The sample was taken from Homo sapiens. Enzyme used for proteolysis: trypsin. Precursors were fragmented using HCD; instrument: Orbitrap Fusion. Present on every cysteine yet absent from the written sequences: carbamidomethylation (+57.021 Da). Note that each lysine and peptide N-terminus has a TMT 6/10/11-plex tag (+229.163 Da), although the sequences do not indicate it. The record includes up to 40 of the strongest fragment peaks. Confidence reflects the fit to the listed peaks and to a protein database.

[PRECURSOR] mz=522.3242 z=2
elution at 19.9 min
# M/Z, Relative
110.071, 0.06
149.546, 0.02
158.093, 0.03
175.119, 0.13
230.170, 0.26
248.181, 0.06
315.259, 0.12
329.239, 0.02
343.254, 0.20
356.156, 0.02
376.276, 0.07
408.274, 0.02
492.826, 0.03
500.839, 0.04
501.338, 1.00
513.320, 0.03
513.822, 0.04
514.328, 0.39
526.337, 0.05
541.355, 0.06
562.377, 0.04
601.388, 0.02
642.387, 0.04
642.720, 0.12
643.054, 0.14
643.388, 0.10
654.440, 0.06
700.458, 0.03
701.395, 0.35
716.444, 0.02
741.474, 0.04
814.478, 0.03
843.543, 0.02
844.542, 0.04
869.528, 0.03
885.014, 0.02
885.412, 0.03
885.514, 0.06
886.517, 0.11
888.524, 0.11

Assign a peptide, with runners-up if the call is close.
LPTISQR
Probability: 0.98

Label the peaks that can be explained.
y1-NH3 (158.093), y1 (175.119), tag ion (230.170), a1 (315.259), b1 (343.254), precursor-H2O^2+ (513.320), precursor-H2O^2+ isotope (513.822), b3 (541.355), b4 (654.440), y6 (701.395), b5 (741.474), b6 (869.528)

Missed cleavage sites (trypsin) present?
No missed cleavages.

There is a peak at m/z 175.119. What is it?
m/z 175.119: y1, the last residue (R), charge 1+.

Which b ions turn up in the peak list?
b1, b3, b4, b5 and b6.